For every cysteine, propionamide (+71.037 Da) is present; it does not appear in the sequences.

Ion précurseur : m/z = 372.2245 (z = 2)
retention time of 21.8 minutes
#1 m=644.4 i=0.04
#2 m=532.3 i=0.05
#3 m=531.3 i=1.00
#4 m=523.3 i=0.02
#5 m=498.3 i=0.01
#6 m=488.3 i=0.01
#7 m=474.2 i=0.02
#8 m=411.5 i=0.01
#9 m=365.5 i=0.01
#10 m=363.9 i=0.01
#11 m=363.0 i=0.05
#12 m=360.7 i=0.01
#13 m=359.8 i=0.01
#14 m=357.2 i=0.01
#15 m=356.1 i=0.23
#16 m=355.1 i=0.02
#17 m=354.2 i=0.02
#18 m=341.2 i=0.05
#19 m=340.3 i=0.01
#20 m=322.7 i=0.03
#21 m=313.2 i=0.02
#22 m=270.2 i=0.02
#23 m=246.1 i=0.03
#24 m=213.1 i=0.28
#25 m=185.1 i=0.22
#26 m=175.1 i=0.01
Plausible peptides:
- VLGVEAR 0.99
Modified residues: none; Monoisotopic mass: 742.4337 Da; Bonds covered: 5 of 6; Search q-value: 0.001; Neutral mass: 742.434 Da; Order taken from the database: V4-E5
Marked peaks:
#1 m=644.4 i=0.04 [y6]
#2 m=532.3 i=0.05 [y5 isotope]
#3 m=531.3 i=1.00 [y5]
#4 m=523.3 i=0.02 [unknown]
#5 m=498.3 i=0.01 [b5]
#6 m=488.3 i=0.01 [unknown]
#7 m=474.2 i=0.02 [y4]
#8 m=411.5 i=0.01 [unknown]
#9 m=365.5 i=0.01 [unknown]
#10 m=363.9 i=0.01 [unknown]
#11 m=363.0 i=0.05 [unknown]
#12 m=360.7 i=0.01 [unknown]
#13 m=359.8 i=0.01 [unknown]
#14 m=357.2 i=0.01 [unknown]
#15 m=356.1 i=0.23 [unknown]
#16 m=355.1 i=0.02 [unknown]
#17 m=354.2 i=0.02 [unknown]
#18 m=341.2 i=0.05 [a4]
#19 m=340.3 i=0.01 [unknown]
#20 m=322.7 i=0.03 [y6^2]
#21 m=313.2 i=0.02 [unknown]
#22 m=270.2 i=0.02 [b3]
#23 m=246.1 i=0.03 [y2]
#24 m=213.1 i=0.28 [b2]
#25 m=185.1 i=0.22 [a2]
#26 m=175.1 i=0.01 [y1]

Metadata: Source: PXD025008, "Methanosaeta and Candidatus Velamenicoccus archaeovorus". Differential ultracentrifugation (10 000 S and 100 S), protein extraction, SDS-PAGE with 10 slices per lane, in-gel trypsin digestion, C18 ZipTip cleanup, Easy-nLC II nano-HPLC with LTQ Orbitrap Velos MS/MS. Sample conditions: run type: fraction series; organism: Methanosaeta and Candidatus Velamenicoccus archaeovorus (enrichment culture); material: cells; medium: methanogenic medium with limonene as carbon source; extract: 10 000 S pellet (10kS cells); fraction: gel slice 04. Peptides were produced with trypsin as the protease. Which instrument and fragmentation? LTQ Orbitrap Velos and CID. Low-resolution MS/MS; allow 0.5 m/z on fragment masses.